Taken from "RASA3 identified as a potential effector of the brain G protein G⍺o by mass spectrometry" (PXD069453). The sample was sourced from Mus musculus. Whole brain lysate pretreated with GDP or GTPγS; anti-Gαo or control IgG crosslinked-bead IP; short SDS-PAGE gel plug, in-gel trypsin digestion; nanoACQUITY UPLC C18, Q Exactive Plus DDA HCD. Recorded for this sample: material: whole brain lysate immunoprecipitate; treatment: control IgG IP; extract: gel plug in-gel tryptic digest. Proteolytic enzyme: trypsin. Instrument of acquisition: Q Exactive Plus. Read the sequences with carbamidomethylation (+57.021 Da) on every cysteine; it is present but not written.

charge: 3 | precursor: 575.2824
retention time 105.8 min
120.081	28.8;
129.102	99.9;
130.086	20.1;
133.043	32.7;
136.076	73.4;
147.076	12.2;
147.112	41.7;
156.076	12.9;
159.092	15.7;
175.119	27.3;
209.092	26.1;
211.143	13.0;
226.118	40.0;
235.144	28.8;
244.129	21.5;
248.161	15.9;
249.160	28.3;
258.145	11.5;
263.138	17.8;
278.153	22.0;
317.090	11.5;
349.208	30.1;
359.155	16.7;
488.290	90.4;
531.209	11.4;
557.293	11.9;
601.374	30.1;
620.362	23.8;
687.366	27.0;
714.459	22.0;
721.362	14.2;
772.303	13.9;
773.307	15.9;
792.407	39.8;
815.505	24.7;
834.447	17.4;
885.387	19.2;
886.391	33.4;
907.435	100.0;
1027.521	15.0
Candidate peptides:
* YIYEPWNAPESVQK 60%
Precursor neutral mass: 1722.825 Da
Fragment annotation:
- 129.102: y1-H2O+
- 130.086: y1-NH3+
- 136.076: Y immonium
- 147.112: y1+
- 159.092: W immonium
- 249.160: a2+
- 258.145: y2-NH3+
- 687.366: y6+